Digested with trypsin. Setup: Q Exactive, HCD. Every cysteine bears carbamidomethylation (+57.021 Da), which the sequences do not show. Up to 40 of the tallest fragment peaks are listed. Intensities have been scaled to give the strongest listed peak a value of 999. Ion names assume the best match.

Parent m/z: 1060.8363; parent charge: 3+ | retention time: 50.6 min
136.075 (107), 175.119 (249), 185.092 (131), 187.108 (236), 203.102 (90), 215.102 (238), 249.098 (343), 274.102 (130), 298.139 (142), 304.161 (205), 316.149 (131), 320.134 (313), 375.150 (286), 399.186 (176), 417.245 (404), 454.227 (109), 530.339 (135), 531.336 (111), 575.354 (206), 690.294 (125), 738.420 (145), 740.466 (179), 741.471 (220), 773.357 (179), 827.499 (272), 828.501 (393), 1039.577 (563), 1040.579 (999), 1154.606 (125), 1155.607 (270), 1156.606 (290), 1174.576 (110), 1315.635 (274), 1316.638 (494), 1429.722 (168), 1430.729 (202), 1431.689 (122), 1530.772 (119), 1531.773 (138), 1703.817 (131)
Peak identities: 136.075 = immonium Y | 249.098 = b2 | 320.134 = b3 | 575.354 = y5 | 738.420 = y6 | 773.357 = b7 | 1174.576 = y10 | 1431.689 = y13
Sequence: (-17.03)-QHAPLNEPKPETFYGGGAEGYTDYPFLAK
Confidence: 0.90
Calculated mass: 3179.4876 Da
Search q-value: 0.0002
Precursor neutral mass: 3179.487 Da
Order not fixed by the main ion series: Q1-H2, P4-E7, P8-G16, G17-E19, G20-D23, P25-K29